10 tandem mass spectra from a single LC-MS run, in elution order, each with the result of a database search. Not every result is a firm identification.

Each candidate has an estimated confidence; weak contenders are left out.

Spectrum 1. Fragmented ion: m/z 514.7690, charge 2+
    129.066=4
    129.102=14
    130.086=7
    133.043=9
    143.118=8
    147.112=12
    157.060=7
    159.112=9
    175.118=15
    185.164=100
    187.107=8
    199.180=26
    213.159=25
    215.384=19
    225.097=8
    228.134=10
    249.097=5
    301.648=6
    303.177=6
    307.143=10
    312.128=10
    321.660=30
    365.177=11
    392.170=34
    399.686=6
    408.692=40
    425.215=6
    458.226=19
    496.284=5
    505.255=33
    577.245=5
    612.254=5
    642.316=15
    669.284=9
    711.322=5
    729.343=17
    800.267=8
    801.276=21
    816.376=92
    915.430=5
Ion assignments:
| m/z | ion |
|---|---|
| 175.118 | y1 |
| 392.170 | y3 |
| 505.255 | y4 |
| 642.316 | y5 |
| 321.660 | y5^2 |
| 729.343 | y6 |
| 365.177 | y6^2 |
| 816.376 | y7 |
| 408.692 | y7^2 |
| 458.226 | y8^2 |
| 213.159 | b2 |
| 399.686 | y7-H2O^2 |
| 185.164 | a2 |
| 159.112 | internal VS-CO |
| 187.107 | internal VS |
| 225.097 | internal SH |
| 312.128 | internal SSH |
| 425.215 | internal SSHL |
| 133.043 | C(cam) immonium |
Candidates: {"LVSSHLGC[+57.0215]R": 0.99}

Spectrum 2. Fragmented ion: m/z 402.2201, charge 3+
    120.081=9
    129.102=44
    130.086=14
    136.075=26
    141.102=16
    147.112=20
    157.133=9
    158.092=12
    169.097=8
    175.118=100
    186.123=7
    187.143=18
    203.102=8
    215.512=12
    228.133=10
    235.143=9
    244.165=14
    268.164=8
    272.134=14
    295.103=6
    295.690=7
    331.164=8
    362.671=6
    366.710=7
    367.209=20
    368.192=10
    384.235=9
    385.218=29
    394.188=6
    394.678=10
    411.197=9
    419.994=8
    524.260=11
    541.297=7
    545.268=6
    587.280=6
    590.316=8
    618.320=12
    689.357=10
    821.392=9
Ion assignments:
| m/z | ion |
|---|---|
| 147.112 | y1 |
| 587.280 | y4 |
| 362.671 | y5^2 |
| 821.392 | y6 |
| 411.197 | y6^2 |
| 366.710 | b6^2 |
| 129.102 | y1-H2O |
| 130.086 | y1-NH3 |
| 268.164 | b2-NH3 |
| 136.075 | Y immonium |
Candidates: {"VK[+57.0215]VPHNYYK": 0.70}

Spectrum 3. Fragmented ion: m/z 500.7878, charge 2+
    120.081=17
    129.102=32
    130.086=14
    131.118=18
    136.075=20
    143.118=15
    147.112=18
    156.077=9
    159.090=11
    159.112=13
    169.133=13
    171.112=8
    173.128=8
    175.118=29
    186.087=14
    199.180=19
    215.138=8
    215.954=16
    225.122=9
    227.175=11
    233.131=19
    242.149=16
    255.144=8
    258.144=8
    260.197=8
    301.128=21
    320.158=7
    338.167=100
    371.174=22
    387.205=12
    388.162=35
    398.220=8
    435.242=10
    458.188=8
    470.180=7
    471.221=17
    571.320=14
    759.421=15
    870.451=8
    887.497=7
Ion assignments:
| m/z | ion |
|---|---|
| 147.112 | y1 |
| 260.197 | y2 |
| 759.421 | y7 |
| 242.149 | b2 |
| 129.102 | y1-H2O |
| 130.086 | y1-NH3 |
| 870.451 | y8-NH3 |
| 435.242 | y8-H2O^2 |
| 225.122 | b2-NH3 |
Candidates: {"LQAEIEGLK": 0.80}

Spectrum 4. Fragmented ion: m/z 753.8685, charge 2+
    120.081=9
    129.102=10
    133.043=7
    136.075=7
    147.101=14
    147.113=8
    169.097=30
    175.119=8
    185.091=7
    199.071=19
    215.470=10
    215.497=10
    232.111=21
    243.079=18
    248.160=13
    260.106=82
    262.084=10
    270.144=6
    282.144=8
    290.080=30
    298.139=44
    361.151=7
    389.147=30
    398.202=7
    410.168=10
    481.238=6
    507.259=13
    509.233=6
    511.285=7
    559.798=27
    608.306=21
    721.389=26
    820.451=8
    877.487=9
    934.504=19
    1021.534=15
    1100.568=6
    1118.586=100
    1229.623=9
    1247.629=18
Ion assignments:
| m/z | ion |
|---|---|
| 147.113 | y1 |
| 248.160 | y2 |
| 507.259 | y4 |
| 608.306 | y5 |
| 721.389 | y6 |
| 820.451 | y7 |
| 877.487 | y8 |
| 934.504 | y9 |
| 1021.534 | y10 |
| 1118.586 | y11 |
| 559.798 | y11^2 |
| 1247.629 | y12 |
| 260.106 | b2 |
| 389.147 | b3 |
| 129.102 | y1-H2O |
| 1100.568 | y11-H2O |
| 1229.623 | y12-H2O |
| 232.111 | a2 |
| 361.151 | a3 |
| 185.091 | internal PS |
| 262.084 | internal TC[+57.0215] |
| 290.080 | internal C[+57.0215]E |
| 398.202 | internal PSGGV |
| 511.285 | internal PSGGVL |
| 133.043 | C(cam) immonium |
Candidates: {"VC[+57.0215]EPSGGVLTC[+57.0215]VTK": 0.99}

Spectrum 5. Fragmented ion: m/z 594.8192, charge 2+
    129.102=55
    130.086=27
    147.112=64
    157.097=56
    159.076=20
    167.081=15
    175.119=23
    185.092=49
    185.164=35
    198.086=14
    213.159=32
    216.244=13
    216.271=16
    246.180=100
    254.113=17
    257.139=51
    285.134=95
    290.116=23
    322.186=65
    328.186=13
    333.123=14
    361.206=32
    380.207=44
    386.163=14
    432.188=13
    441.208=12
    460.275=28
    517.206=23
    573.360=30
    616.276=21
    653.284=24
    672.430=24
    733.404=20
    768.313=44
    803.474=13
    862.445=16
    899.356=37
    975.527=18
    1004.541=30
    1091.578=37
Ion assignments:
| m/z | ion |
|---|---|
| 147.112 | y1 |
| 246.180 | y2 |
| 361.206 | y3 |
| 460.275 | y4 |
| 573.360 | y5 |
| 672.430 | y6 |
| 803.474 | y7 |
| 1004.541 | y9 |
| 1091.578 | y10 |
| 185.092 | b2 |
| 386.163 | b4 |
| 517.206 | b5 |
| 616.276 | b6 |
| 129.102 | y1-H2O |
| 130.086 | y1-NH3 |
| 167.081 | b2-H2O |
| 254.113 | b3-H2O |
| 157.097 | a2 |
| 185.164 | internal VI-CO |
| 213.159 | internal VI |
| 328.186 | internal IVD |
| 333.123 | internal SNM |
| 432.188 | internal SNMV |
Candidates: {"PSSNMVIVDVK": 0.99}

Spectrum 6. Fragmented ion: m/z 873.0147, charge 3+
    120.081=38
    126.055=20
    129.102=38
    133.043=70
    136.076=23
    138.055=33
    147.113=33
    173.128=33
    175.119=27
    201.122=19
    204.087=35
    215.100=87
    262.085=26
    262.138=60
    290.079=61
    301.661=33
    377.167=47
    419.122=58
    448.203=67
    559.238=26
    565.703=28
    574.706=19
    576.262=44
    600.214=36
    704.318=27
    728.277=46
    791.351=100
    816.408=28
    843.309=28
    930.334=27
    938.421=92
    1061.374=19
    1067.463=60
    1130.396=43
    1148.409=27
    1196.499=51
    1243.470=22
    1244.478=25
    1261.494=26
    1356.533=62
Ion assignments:
| m/z | ion |
|---|---|
| 147.113 | y1 |
| 262.138 | y2 |
| 377.167 | y3 |
| 448.203 | y4 |
| 576.262 | y5 |
| 704.318 | y6 |
| 791.351 | y7 |
| 938.421 | y8 |
| 1067.463 | y9 |
| 1196.499 | y10 |
| 1356.533 | y11 |
| 600.214 | b5 |
| 728.277 | b6 |
| 843.309 | b7 |
| 930.334 | b8 |
| 1061.374 | b9 |
| 1148.409 | b10 |
| 574.706 | b10^2 |
| 1261.494 | b11 |
| 129.102 | y1-H2O |
| 559.238 | y5-NH3 |
| 1130.396 | b10-H2O |
| 565.703 | b10-H2O^2 |
| 1243.470 | b11-H2O |
| 1244.478 | b11-NH3 |
| 173.128 | internal SI-CO |
| 201.122 | internal SI |
| 262.085 | internal TC[+57.0215] |
| 290.079 | internal C[+57.0215]E |
| 419.122 | internal C[+57.0215]EE |
| 120.081 | F immonium |
| 133.043 | C(cam) immonium |
Candidates: {"STC[+57.0215]HNQN[+0.9840]SMSIC[+57.0215]EEFSQQADDK": 0.98}

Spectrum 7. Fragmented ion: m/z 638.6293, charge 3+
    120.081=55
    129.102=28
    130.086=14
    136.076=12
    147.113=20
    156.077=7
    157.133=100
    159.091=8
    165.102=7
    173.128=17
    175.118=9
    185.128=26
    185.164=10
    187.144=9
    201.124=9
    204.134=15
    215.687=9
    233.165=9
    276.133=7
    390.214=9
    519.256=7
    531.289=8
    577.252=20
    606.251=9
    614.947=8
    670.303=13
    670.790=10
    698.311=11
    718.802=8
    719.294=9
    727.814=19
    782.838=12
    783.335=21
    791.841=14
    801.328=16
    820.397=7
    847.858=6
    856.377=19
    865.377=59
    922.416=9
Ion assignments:
| m/z | ion |
|---|---|
| 147.113 | y1 |
| 204.134 | y2 |
| 390.214 | y3 |
| 519.256 | y4 |
| 670.303 | y11^2 |
| 727.814 | y12^2 |
| 791.841 | y13^2 |
| 865.377 | y14^2 |
| 577.252 | y14^3 |
| 614.947 | y15^3 |
| 185.128 | b2 |
| 698.311 | b12^2 |
| 129.102 | y1-H2O |
| 130.086 | y1-NH3 |
| 718.802 | y12-H2O^2 |
| 719.294 | y12-NH3^2 |
| 782.838 | y13-H2O^2 |
| 783.335 | y13-NH3^2 |
| 856.377 | y14-H2O^2 |
| 157.133 | a2 |
| 276.133 | internal FQ |
| 120.081 | F immonium |
| 159.091 | W immonium |
Candidates: {"ALFQDVQKPSQDEWGK and a calcium ion in place of two protons (+37.947 Da), position not fixed by the fragments": 0.90}

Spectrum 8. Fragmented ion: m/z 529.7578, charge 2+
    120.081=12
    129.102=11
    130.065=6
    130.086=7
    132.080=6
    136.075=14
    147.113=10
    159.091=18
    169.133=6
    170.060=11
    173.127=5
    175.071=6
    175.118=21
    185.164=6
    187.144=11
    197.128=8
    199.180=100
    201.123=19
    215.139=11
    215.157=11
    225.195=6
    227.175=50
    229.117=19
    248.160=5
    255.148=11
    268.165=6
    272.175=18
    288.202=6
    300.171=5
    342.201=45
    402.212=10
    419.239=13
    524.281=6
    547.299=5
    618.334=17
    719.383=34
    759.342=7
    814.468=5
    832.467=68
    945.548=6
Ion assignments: -
Candidates: no peptide assigned

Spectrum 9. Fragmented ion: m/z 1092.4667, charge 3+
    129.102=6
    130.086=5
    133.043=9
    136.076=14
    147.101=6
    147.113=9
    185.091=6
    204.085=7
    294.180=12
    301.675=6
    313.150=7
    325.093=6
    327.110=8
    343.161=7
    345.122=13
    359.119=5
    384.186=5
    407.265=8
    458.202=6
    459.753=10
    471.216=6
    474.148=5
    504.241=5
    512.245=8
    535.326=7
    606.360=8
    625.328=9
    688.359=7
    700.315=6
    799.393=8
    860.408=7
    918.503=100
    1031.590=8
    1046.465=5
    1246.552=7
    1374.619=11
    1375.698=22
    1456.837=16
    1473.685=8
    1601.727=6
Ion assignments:
| m/z | ion |
|---|---|
| 147.113 | y1 |
| 294.180 | y2 |
| 407.265 | y3 |
| 535.326 | y4 |
| 606.360 | y5 |
| 918.503 | y8 |
| 459.753 | y8^2 |
| 1031.590 | y9 |
| 1375.698 | y12 |
| 688.359 | y12^2 |
| 799.393 | b7 |
| 129.102 | y1-H2O |
| 130.086 | y1-NH3 |
| 185.091 | internal PS |
| 313.150 | internal PSQ |
| 327.110 | internal C[+57.0215]PS-H2O |
| 345.122 | internal C[+57.0215]PS |
| 359.119 | internal N[+0.9840]DQ |
| 384.186 | internal PSQA |
| 474.148 | internal N[+0.9840]DQD |
| 512.245 | internal PSQAQ |
| 625.328 | internal PSQAQL |
| 133.043 | C(cam) immonium |
| 136.076 | Y immonium |
Candidates: {"VN[+0.9840]DQDLLC[+57.0215]DDGC[+57.0215]YGNC[+57.0215]PSC[+57.0215]IPSQAQLFK": 0.50, "VNDQDLLC[+57.0215]DDGC[+57.0215]YGN[+0.9840]C[+57.0215]PSC[+57.0215]IPSQAQLFK": 0.15, "VNDQDLLC[+57.0215]DDGC[+57.0215]YGNC[+57.0215]PSC[+57.0215]IPSQAQLFK at M+1": 0.15, "VNDQ[+0.9840]DLLC[+57.0215]DDGC[+57.0215]YGNC[+57.0215]PSC[+57.0215]IPSQAQLFK": 0.05}

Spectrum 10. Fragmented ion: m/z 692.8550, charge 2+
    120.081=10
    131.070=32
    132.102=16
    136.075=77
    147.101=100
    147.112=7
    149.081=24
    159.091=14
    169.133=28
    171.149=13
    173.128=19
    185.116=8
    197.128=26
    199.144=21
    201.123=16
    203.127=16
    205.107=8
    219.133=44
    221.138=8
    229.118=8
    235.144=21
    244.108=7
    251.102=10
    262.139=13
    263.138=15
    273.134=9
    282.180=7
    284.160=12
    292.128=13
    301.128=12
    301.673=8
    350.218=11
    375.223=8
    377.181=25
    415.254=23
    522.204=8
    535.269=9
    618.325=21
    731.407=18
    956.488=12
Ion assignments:
| m/z | ion |
|---|---|
| 132.102 | y1 |
| 219.133 | y2 |
| 415.254 | y4 |
| 229.118 | b2 |
| 201.123 | a2 |
| 284.160 | internal PVS |
| 136.075 | Y immonium |
Candidates: {"IDYQYSSLPVSL": 0.75}

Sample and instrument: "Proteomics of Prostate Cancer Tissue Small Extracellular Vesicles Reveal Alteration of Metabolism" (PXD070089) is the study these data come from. The sample was obtained from Mus musculus. The study compares the proteome of small extracellular vesicles isolated from orthotopic prostate tumours in nude mice with those from normal prostate tissue, to find metabolic changes linked to prostate cancer. Tumours came from implanted luciferase-labelled prostate cancer cells, and tissues were harvested after four weeks. The proteins underwent trypsin digestion. Instrument: Q Exactive HF, HCD.